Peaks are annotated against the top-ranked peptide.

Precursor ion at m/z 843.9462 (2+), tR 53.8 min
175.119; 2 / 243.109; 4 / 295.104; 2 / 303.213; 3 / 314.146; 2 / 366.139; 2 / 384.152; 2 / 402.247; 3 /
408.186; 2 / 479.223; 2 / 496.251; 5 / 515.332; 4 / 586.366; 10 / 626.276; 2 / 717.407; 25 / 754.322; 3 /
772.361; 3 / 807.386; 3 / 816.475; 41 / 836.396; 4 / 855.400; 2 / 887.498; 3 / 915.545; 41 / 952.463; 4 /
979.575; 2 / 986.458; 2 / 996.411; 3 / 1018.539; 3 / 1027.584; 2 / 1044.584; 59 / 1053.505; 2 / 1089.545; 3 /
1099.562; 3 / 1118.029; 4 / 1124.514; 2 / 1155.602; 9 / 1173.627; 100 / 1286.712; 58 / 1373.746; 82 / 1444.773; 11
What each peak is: y1 +R 175.119; y3 +NL 402.247; y4 +I 515.332; y5 +A 586.366; y6 +M 717.407; y7 +V 816.475; y8 +V 915.545; y9 +E 1044.584; y10 +E 1173.627; y11 +L 1286.712; y12 +S 1373.746; y13 +A 1444.773; b3 +AGN 243.109; b4 +A 314.146; b5-NH3 384.152; b6-H2O 496.251; b7-NH3 626.276; b10-H2O 952.463
Top candidate: AGNASLEEVVMAINLR
ID confidence: very high
Modifications: none
Elemental formula: C71H123N21O24S
Precursor mass error: +0.5 ppm
Matched intensity: 88%
Backbone bonds with an ion: 12 of 15
Neutral mass: 1685.878 Da

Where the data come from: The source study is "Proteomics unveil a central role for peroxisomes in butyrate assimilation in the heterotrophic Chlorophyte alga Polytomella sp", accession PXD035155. The sample was obtained from Polytomella sp. SAG 198.80. Recorded for this sample: strain: SAG 198.80; material: cells; medium: HBP medium with butyrate (1 gC/L); time: exponential growth phase. Protease for the digest: trypsin. The instrument in this experiment was Q Exactive HF.